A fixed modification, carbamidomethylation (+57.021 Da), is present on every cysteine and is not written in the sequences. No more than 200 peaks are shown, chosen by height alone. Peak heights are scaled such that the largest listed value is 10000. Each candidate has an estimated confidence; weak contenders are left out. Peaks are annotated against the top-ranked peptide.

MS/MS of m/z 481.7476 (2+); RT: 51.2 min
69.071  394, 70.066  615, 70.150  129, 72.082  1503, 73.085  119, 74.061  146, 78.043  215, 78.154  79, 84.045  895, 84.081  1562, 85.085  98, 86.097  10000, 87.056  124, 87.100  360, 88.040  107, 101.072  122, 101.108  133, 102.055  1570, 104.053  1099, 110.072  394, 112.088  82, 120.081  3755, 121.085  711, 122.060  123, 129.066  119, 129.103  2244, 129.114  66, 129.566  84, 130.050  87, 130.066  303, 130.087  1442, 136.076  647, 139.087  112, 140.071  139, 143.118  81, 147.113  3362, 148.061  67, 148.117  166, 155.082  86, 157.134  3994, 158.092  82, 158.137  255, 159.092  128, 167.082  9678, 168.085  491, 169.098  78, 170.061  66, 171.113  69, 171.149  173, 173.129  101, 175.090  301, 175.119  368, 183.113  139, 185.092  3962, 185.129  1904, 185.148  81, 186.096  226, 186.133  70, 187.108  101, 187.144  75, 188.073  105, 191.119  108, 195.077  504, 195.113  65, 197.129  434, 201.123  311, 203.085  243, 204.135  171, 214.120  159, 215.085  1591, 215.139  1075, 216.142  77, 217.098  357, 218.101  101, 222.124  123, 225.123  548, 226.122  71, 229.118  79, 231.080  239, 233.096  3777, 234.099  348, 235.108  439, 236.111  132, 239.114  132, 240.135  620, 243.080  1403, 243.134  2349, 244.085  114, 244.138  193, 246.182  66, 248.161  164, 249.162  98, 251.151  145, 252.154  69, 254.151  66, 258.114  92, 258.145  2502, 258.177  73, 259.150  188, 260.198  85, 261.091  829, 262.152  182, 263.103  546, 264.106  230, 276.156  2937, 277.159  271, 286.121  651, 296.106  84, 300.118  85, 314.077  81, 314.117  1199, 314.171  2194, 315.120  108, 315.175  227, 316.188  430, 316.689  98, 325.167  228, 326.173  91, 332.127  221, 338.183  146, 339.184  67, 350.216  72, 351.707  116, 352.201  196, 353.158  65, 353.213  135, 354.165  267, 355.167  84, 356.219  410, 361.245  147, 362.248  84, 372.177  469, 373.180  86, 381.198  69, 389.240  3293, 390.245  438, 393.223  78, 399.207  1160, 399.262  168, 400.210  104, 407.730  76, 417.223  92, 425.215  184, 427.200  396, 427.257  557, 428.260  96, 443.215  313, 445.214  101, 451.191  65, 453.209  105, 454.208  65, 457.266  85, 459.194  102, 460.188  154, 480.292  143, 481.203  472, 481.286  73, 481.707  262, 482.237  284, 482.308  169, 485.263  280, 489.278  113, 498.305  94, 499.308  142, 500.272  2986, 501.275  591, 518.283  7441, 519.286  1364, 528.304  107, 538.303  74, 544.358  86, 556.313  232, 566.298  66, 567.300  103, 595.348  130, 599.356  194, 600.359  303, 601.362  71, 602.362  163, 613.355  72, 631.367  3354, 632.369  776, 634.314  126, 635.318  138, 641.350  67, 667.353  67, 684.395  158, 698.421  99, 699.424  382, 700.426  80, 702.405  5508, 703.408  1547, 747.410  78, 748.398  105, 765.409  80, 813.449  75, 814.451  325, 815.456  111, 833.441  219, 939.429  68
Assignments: 147.11: y1 | 276.16: y2 | 389.24: y3 | 518.28: y4 | 631.37: y5 | 316.19: y5^2+ | 702.41: y6 | 351.71: y6^2+ | 833.44: y7 | 417.22: y7^2+ | 261.09: b2 | 332.13: b3 | 445.21: b4 | 129.10: y1-18 | 130.09: y1-17 | 258.15: y2-18 | 500.27: y4-18 | 613.36: y5-18 | 684.40: y6-18 | 243.08: b2-18 | 314.12: b3-18 | 427.20: b4-18 | 102.06: a1 | 233.10: a2 | 157.13: int(AI-28) | 175.09: int(MA-28) | 185.13: int(AI) | 203.09: int(MA) | 215.14: int(IE-28) | 225.12: int(IE-18) | 243.13: int(IE) | 314.17: int(AIE) | 354.17: int(ELE-18) | 356.22: int(IEL) | 372.18: int(ELE) | 427.26: int(AIEL) | 485.26: int(IELE) | 84.05: immonium E-18 | 84.08: immonium K-17 | 86.10: immonium L/I | 101.11: immonium K | 104.05: immonium M | 85.09: immonium K-17 isotope | 87.10: immonium L/I isotope | 148.12: y1 isotope | 158.14: int(AI-28) isotope | 186.13: int(AI) isotope | 216.14: int(IE-28) isotope | 234.10: a2 isotope | 244.09: b2-18 isotope | 244.14: int(IE) isotope | 259.15: y2-18 isotope | 277.16: y2 isotope | 315.12: b3-18 isotope | 315.18: int(AIE) isotope | 316.69: y5^2+ isotope | 355.17: int(ELE-18) isotope | 373.18: int(ELE) isotope | 390.25: y3 isotope | 428.26: int(AIEL) isotope | 501.28: y4-18 isotope | 519.29: y4 isotope | 632.37: y5 isotope | 703.41: y6 isotope
Assignment: EMAIELEK, almost certain, 99%
Mods: none; Theoretical neutral mass: 961.4790 Da; Precursor mass error: +1.7 ppm; Share of listed intensity explained: 65%; Bond coverage: 7 of 7; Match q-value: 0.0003; Protein: Orotidine 5'-phosphate decarboxylase (pyrF, D8DWV0); Residues: 265-272; Taxon: Segatella baroniae; Neutral mass: 961.481 Da; Order taken from the database: none

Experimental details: This sample is of Segatella baroniae B14 origin. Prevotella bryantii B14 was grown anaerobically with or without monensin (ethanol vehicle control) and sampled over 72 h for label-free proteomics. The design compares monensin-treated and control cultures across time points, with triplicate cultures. Recorded for this sample: strain: B14; material: cells; medium: M2-B. Proteolytic enzyme: trypsin. The measurements used Q Exactive HF as the mass spectrometer and HCD for fragmentation.